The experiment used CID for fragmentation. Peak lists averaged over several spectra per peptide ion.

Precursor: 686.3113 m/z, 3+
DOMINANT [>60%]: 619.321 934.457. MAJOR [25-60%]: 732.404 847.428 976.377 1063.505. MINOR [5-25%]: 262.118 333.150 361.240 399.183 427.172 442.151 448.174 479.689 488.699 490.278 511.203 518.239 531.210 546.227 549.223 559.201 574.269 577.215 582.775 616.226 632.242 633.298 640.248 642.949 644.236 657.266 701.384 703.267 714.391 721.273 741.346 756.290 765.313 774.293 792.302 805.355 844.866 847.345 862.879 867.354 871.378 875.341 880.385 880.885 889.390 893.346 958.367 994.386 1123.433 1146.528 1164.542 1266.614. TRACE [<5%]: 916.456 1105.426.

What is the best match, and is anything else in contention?
- GGFADEGSATTESDIEETLK (99%)

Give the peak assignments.
y3 at 361.240, y4 at 490.278, y5 at 619.321, y6 at 732.404, y7 at 847.428, y8 at 934.457, y9 at 1063.505, y10 at 1164.542, y10++ at 582.775, y11++ at 633.298, y15++ at 805.355, y16++ at 862.879, b3 at 262.118, b4 at 333.150, b5 at 448.174, b6 at 577.215, b8 at 721.273, b9 at 792.302, b10 at 893.346, b11 at 994.386, b12 at 1123.433, y6-H2O at 714.391, y8-H2O at 916.456, y10-H2O at 1146.528, y10-NH3++ at 574.269, y17-H2O++ at 889.390, b6-H2O at 559.201, b7-H2O at 616.226, b9-H2O at 774.293, b10-H2O at 875.341, b11-H2O at 976.377, b12-H2O at 1105.426, a6 at 549.223

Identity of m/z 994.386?
It is b11 at m/z 994.386: the first 11 residues (GGFADEGSATT), charge 1+.

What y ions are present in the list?
y3, y4, y5, y6, y7, y8, y9, y10, y11, y15 and y16.

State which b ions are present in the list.
b3, b4, b5, b6, b8, b9, b10, b11 and b12.

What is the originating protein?
Phosphoenolpyruvate carboxylase 1 (PEP1, P04711), residues 129 to 148.